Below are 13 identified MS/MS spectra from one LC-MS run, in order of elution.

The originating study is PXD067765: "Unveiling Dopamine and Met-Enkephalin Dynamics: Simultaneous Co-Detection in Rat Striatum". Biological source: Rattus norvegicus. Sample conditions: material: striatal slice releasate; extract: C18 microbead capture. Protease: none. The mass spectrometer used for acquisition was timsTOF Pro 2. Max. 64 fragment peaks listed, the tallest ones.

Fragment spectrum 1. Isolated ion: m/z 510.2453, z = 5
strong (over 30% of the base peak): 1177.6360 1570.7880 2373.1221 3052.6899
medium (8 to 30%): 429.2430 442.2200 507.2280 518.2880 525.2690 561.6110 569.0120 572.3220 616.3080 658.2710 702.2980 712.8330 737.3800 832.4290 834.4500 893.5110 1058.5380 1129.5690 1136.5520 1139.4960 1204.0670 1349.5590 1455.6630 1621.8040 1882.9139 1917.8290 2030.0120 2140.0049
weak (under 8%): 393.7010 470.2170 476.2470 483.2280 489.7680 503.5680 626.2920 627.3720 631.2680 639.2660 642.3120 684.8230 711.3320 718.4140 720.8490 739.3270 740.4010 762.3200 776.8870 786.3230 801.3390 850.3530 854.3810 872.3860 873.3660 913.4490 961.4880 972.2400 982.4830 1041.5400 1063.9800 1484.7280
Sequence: SSTDQKDSQPSEKAPEDKAAKGDK
Probability: 0.90
Next best: none found
What each peak is: 429.2430 [y4-18]; 442.2200 [internal PSEK]; 470.2170 [internal PEDK]; 518.2880 [y5]; 737.3800 [y14^2]; 762.3200 [b7]; 776.8870 [y15-18^2]; 832.4290 [y8]; 961.4880 [y9]; 1058.5380 [y10]; 1129.5690 [y11]; 1136.5520 [y21^2]; 1570.7880 [y15]; 1882.9139 [y18-18]; 2140.0049 [y20-17]; 2373.1221 [y22]

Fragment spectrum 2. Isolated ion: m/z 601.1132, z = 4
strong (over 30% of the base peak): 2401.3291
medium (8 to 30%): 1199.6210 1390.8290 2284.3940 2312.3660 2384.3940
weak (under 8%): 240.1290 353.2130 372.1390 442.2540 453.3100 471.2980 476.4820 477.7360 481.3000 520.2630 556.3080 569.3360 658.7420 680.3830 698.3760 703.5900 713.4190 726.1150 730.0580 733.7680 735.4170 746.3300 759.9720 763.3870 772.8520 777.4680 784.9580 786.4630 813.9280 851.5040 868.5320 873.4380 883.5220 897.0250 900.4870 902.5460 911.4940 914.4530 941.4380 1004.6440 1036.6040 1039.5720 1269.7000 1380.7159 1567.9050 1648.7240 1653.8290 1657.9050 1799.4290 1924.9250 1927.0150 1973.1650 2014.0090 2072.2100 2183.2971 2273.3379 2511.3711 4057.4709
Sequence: KPAALKPKVAKKEEPTKKEPIA
Probability: 0.99
Next best: none found
What each peak is: 442.2540 [y8^2]; 453.3100 [a5]; 481.3000 [b5]; 726.1150 [y20^3]; 733.7680 [b20^3]; 759.9720 [b14^2]; 786.4630 [y7]; 883.5220 [y8]; 897.0250 [y16^2]; 1004.6440 [b10]; 1269.7000 [y11]; 1380.7159 [y12-17]; 1567.9050 [y14]; 1973.1650 [b18]; 2273.3379 [y21]; 2284.3940 [a21]; 2312.3660 [b21]

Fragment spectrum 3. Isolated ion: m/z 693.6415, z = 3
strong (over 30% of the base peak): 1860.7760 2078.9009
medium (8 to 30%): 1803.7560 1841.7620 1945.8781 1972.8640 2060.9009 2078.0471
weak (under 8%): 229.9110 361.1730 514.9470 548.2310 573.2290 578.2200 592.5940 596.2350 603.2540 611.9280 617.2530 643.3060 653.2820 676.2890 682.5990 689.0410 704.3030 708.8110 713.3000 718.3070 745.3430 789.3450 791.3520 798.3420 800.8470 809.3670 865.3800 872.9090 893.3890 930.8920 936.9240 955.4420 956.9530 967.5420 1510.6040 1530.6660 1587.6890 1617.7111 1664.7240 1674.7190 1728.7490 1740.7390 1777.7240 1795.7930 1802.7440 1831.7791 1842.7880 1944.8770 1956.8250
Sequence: AAAHPHSPEM(ox)KDQGGSGEGLS
Probability: 0.90
Next best: none found
What each peak is: 617.2530 [internal PEM(ox)KD]; 704.3030 [y14^2]; 708.8110 [b13^2]; 791.3520 [y9]; 800.8470 [b16-17^2]; 809.3670 [b16^2]; 893.3890 [b18-18^2]; 930.8920 [b19^2]; 1530.6660 [b15]; 1617.7111 [b16]; 1664.7240 [y17-64]; 1674.7190 [b17]; 1728.7490 [y17]; 1803.7560 [b18]; 1842.7880 [b19-18]; 1860.7760 [b19]; 1956.8250 [b20-17]; 2078.9009 [precursor]

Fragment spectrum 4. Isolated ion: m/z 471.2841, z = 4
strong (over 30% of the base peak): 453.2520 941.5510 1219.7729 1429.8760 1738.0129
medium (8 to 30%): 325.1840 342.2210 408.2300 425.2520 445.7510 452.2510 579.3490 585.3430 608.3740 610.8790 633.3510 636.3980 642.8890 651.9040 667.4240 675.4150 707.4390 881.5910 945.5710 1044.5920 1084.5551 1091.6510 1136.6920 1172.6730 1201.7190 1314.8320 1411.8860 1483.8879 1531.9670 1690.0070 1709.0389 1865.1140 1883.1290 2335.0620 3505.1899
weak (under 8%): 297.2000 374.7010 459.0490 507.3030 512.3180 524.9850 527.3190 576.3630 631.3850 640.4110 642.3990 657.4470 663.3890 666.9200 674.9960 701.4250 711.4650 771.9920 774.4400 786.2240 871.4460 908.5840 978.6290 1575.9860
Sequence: RPAQPLKNRKIKASFK
Probability: 0.90
Next best: none found
What each peak is: 297.2000 [a3]; 425.2520 [a4]; 452.2510 [y4]; 453.2520 [b4]; 512.3180 [internal LKNR]; 579.3490 [b15^3]; 642.8890 [b11-18^2]; 651.9040 [b11^2]; 663.3890 [b6]; 666.9200 [y11^2]; 675.4150 [y6-18]; 707.4390 [b12-17^2]; 1044.5920 [b9-17]; 1091.6510 [y9]; 1172.6730 [b10-17]; 1219.7729 [y10]; 1314.8320 [y11-18]; 1411.8860 [y12-18]; 1429.8760 [y12]

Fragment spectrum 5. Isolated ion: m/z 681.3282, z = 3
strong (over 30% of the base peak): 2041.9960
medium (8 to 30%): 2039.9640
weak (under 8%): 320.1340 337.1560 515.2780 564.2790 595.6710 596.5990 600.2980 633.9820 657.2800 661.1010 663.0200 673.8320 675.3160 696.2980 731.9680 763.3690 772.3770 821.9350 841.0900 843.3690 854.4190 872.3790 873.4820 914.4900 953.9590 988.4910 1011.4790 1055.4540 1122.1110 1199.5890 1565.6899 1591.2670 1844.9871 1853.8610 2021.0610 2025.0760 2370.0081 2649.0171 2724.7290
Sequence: HAQPFDFPDDNQNAKKVA
Probability: 0.90
Next best: none found
What each peak is: 320.1340 [b3-17]; 337.1560 [b3]; 600.2980 [y11^2]; 673.8320 [y12^2]; 675.3160 [precursor-18^3]; 696.2980 [b6]; 843.3690 [b7]; 1055.4540 [b9]; 1199.5890 [y11]; 1853.8610 [b16]

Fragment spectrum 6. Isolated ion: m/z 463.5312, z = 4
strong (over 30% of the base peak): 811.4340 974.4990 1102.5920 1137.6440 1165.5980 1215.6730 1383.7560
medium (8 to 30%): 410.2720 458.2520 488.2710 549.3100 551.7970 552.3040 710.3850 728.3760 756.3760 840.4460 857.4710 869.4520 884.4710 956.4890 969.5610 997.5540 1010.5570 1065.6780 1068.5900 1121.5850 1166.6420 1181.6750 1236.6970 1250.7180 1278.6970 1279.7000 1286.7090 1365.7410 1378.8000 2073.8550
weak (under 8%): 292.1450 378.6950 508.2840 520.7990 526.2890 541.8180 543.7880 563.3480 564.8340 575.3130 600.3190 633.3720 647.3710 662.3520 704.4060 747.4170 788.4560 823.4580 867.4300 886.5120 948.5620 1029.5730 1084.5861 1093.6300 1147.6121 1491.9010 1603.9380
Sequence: LILKPAIKYTRPTHLS
Probability: 0.90
Next best: none found
What each peak is: 410.2720 [internal LKPA]; 549.3100 [internal KYTR]; 551.7970 [y9^2]; 710.3850 [y6]; 747.4170 [y13-18^2]; 811.4340 [y7]; 956.4890 [y8-18]; 974.4990 [y8]; 1084.5861 [y9-18]; 1102.5920 [y9]; 1215.6730 [y10]; 1286.7090 [y11]; 1365.7410 [y12-18]; 1383.7560 [y12]

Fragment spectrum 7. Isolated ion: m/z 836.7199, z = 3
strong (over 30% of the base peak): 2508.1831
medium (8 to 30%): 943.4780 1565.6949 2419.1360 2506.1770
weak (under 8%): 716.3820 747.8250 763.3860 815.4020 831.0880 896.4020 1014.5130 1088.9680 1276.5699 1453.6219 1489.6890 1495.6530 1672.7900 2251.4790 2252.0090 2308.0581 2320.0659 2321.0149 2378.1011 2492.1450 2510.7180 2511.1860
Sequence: KKVQEEFDIDM(ox)DAPETERAAVA
Probability: 0.90
Next best: none found
What each peak is: 747.8250 [b12^2]; 815.4020 [precursor-64^3]; 896.4020 [b15^2]; 943.4780 [y9]; 1014.5130 [y10]; 1276.5699 [y12]; 1565.6949 [b13]; 2252.0090 [y20]; 2320.0659 [b20]; 2419.1360 [b21]; 2508.1831 [precursor]

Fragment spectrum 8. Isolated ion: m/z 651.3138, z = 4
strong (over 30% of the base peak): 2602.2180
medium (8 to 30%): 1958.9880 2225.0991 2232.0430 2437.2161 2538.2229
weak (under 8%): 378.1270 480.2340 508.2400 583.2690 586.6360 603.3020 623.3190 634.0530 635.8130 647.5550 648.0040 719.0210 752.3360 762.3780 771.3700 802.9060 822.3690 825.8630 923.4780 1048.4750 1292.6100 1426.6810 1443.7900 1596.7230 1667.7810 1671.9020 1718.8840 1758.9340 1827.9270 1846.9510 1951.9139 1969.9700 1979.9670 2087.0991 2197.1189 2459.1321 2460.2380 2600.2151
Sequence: AALDHDQALAQAIREAREQHPDM(ox)
Probability: 0.90
Next best: none found
What each peak is: 378.1270 [y3]; 508.2400 [b5]; 603.3020 [b12^2]; 822.3690 [b8]; 825.8630 [y14-17^2]; 1596.7230 [y13]; 1667.7810 [y14]; 1979.9670 [y17]; 2197.1189 [a20]; 2225.0991 [b20]; 2232.0430 [y19]; 2437.2161 [b22]; 2460.2380 [y21]; 2602.2180 [precursor]

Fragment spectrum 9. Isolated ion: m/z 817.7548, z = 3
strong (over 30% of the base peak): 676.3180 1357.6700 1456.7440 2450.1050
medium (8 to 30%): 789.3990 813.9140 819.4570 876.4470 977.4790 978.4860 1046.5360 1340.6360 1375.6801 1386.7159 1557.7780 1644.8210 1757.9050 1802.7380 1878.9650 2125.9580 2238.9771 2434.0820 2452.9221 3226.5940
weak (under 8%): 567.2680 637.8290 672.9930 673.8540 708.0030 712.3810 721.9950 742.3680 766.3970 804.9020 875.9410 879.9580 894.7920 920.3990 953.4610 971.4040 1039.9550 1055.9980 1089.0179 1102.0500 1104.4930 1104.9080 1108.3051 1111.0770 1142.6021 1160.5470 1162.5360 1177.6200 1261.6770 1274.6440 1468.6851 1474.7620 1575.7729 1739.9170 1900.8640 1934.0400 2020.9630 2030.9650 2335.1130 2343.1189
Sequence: TEETGKSSLLLDTVTSIPSSRTE
Probability: 0.90
Next best: none found
What each peak is: 637.8290 [b12^2]; 676.3180 [y6]; 789.3990 [y7]; 876.4470 [y8]; 879.9580 [b17-17^2]; 977.4790 [y9]; 1046.5360 [b10]; 1102.0500 [b21^2]; 1111.0770 [y21^2]; 1142.6021 [b11-17]; 1160.5470 [y11-17]; 1177.6200 [y11]; 1274.6440 [b12]; 1357.6700 [b13-18]; 1375.6801 [b13]; 1456.7440 [b14-18]; 1474.7620 [b14]; 1557.7780 [b15-18]; 1575.7729 [b15]; 1644.8210 [b16-18]; 1757.9050 [b17-18]; 1934.0400 [y18]

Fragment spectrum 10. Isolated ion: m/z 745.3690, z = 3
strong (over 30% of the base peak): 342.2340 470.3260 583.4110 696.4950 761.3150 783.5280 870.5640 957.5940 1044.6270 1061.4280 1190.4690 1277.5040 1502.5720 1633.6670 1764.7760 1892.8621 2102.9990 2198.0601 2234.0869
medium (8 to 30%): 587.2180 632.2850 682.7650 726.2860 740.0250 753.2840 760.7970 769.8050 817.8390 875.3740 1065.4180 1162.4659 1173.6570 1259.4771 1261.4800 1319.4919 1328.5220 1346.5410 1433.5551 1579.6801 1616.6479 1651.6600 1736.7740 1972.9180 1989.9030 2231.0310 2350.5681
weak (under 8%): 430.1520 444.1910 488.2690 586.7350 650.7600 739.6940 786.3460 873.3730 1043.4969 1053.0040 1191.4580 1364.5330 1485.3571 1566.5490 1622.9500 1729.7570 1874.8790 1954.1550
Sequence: SDKSDVENADESSSSILKPLI
Probability: 0.99
Next best: none found
What each peak is: 342.2340 [y3]; 430.1520 [internal ENAD]; 470.3260 [y4]; 583.4110 [y5]; 586.7350 [b11-18^2]; 587.2180 [b11-17^2]; 632.2850 [b6]; 682.7650 [b13^2]; 696.4950 [y6]; 726.2860 [b14^2]; 739.6940 [precursor-17^3]; 740.0250 [precursor-17^3 isotope]; 760.7970 [b15-18^2]; 761.3150 [b7]; 769.8050 [b15^2]; 783.5280 [y7]; 817.8390 [b16-17^2]; 870.5640 [y8]; 875.3740 [b8]; 957.5940 [y9]; 1043.4969 [b20-17^2]; 1044.6270 [y10]; 1061.4280 [b10]; 1162.4659 [a11]; 1173.6570 [y11]; 1190.4690 [b11]; 1191.4580 [b11 isotope]; 1259.4771 [b12-18]; 1277.5040 [b12]; 1346.5410 [b13-18]; 1364.5330 [b13]; 1433.5551 [b14-18]; 1633.6670 [b16-18]; 1651.6600 [b16]; 1736.7740 [a17]; 1764.7760 [b17]; 1874.8790 [b18-18]; 1892.8621 [b18]; 1972.9180 [b19-17]; 1989.9030 [b19]; 2102.9990 [b20]; 2234.0869 [precursor]

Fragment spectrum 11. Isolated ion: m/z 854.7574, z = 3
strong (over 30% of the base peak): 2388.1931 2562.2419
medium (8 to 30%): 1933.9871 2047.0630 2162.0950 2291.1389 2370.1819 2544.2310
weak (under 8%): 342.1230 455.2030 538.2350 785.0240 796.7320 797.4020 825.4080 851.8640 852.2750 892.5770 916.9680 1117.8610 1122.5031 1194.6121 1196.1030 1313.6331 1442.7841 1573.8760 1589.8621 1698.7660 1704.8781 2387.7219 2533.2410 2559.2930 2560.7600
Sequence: SSPEDLTQDFEELKREERGLLA
Probability: 0.90
Next best: none found
What each peak is: 342.1230 [internal PED]; 796.7320 [y20^3]; 916.9680 [y15^2]; 1194.6121 [y20^2]; 1442.7841 [y12]; 1589.8621 [y13]; 1704.8781 [y14]; 1933.9871 [y16]; 2047.0630 [y17]; 2162.0950 [y18]; 2291.1389 [y19]; 2370.1819 [y20-18]; 2388.1931 [y20]; 2562.2419 [precursor]

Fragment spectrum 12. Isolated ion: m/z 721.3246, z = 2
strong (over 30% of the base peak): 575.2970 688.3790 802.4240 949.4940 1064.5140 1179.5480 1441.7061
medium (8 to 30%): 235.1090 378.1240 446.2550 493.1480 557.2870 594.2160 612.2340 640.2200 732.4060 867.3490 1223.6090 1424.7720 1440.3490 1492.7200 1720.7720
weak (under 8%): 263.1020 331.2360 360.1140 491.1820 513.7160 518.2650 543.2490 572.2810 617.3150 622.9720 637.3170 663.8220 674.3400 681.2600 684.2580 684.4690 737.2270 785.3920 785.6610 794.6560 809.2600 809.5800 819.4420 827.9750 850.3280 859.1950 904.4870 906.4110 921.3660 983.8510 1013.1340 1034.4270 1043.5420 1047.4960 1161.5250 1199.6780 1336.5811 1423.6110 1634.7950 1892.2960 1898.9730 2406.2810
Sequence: DFDDFNLEDALK
Probability: 0.99
Next best: none found
What each peak is: 235.1090 [a2]; 263.1020 [b2]; 331.2360 [y3]; 360.1140 [b3-18]; 378.1240 [b3]; 446.2550 [y4]; 493.1480 [b4]; 557.2870 [y5-18]; 575.2970 [y5]; 612.2340 [a5]; 640.2200 [b5]; 663.8220 [y11^2]; 688.3790 [y6]; 737.2270 [b6-17]; 785.3920 [y7-17]; 802.4240 [y7]; 850.3280 [b7-17]; 867.3490 [b7]; 949.4940 [y8]; 1047.4960 [y9-17]; 1064.5140 [y9]; 1161.5250 [y10-18]; 1179.5480 [y10]

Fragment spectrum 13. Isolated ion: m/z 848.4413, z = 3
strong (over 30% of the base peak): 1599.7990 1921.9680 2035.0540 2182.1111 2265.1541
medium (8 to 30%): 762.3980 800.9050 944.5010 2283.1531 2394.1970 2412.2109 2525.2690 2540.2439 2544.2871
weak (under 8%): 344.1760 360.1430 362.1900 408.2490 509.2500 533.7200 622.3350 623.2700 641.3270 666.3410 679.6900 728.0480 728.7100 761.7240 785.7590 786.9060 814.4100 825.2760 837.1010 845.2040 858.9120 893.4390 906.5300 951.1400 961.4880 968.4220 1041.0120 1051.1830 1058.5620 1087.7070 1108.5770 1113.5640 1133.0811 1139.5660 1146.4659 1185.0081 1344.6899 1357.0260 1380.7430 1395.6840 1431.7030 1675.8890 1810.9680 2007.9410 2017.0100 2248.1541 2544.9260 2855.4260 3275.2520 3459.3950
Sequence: RIRFILGEEDDSPAPPQLFTEL
Probability: 0.90
Next best: none found
What each peak is: 344.1760 [y3-18]; 362.1900 [y3]; 509.2500 [y4]; 622.3350 [y5]; 944.5010 [y8]; 961.4880 [b17^2]; 1133.0811 [b20-18^2]; 1344.6899 [b11]; 1431.7030 [b12]; 1599.7990 [b14]; 1921.9680 [b17]; 2017.0100 [b18-18]; 2035.0540 [b18]; 2182.1111 [b19]; 2265.1541 [b20-18]; 2283.1531 [b20]; 2394.1970 [b21-18]; 2412.2109 [b21]